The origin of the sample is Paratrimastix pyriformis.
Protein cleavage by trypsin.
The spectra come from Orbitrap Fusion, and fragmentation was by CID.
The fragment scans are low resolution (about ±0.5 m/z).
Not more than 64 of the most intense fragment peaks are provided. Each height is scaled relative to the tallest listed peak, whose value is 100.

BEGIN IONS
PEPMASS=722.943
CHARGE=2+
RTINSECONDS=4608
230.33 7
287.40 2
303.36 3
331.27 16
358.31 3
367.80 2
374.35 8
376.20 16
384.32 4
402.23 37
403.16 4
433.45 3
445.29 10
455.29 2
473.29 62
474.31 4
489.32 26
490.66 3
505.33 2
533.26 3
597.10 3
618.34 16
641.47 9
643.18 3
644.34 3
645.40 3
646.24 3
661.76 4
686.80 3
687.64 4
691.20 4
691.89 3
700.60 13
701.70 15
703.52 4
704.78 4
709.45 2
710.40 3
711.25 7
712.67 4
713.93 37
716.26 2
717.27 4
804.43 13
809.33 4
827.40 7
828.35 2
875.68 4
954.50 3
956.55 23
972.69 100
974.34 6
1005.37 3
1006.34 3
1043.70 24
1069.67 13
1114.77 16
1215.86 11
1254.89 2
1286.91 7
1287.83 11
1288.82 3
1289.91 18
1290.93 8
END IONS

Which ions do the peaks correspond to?
- 303.36: a1
- 331.27: b1
- 358.31: y1-H2O
- 374.35: a2
- 376.20: y1
- 384.32: b2-H2O
- 402.23: b2
- 403.16: b2 isotope
- 445.29: a3
- 455.29: b3-H2O
- 473.29: b3
- 474.31: b3 isotope
- 489.32: y2
- 618.34: y3
- 641.47: b5
- 710.40: b6-H2O
- 713.93: precursor-H2O 2+
- 804.43: y5
- 827.40: b7
- 828.35: b7 isotope
- 875.68: y6
- 954.50: y7-H2O
- 956.55: b8
- 972.69: y7
- 1043.70: y8
- 1069.67: b9
- 1114.77: y9

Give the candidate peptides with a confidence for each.
1. [TMT6plex]-TAAPASVEIK[TMT6plex] (near certain, 99%)

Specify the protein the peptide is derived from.
dihydropyrimidine dehydrogenase (NADP(+)) (PAPYR_2780, A0ABQ8UP25), residues 10 to 19.

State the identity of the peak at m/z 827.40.
The peak at m/z 827.40 is b7: the first 7 residues (TAAPASV), charge 1+.

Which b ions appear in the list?
b1, b2, b3, b5, b7, b8 and b9.